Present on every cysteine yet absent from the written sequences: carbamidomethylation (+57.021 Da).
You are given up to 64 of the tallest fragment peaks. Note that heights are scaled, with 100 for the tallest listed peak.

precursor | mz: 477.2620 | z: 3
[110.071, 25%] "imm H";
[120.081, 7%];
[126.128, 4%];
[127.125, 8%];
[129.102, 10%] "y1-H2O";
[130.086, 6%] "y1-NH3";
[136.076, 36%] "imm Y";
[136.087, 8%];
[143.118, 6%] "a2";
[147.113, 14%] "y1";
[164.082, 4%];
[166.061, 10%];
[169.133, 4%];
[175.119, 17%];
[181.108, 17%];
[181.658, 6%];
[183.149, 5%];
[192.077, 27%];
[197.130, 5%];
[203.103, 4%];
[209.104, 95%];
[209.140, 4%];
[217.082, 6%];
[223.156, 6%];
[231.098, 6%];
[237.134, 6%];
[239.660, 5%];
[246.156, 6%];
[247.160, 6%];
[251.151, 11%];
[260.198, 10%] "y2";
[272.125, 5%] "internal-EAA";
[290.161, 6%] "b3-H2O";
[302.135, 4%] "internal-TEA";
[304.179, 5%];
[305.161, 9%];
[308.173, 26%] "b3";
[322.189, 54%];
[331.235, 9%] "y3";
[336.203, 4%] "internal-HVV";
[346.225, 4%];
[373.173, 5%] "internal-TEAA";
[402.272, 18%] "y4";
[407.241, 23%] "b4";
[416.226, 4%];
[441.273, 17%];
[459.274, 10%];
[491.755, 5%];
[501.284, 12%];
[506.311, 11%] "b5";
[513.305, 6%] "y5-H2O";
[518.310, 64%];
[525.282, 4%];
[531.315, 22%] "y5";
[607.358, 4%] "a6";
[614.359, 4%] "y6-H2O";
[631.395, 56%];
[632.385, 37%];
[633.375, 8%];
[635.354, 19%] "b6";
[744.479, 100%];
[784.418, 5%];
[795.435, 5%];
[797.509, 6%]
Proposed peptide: GIHVVEYTEAALK
Probability: 99%
Could also be: none found
Modified residues: none
Molecular formula: C65H104N16O20
Theoretical neutral mass: 1428.7613 Da
Precursor mass error: +2.0 ppm
Bonds covered: 9 of 12
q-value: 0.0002
Protein: Histidinol dehydrogenase (hisD, P9WNW9)
Location: 404-416
Measured neutral mass: 1428.764 Da
Order not shown by the fragments: G1-H3, Y7-T8
Probably mixed in: AHLLPVFR, charge 2, m/z 476.79; its peaks: y1 175.119, b2 209.104, b3 322.189, y4 518.310, b6 631.395, y6 744.479

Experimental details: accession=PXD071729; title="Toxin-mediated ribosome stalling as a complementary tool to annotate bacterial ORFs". The sample under study is from Mycobacterium tuberculosis H37Rv. The enzyme used for digestion was trypsin. Instrument | Orbitrap Eclipse.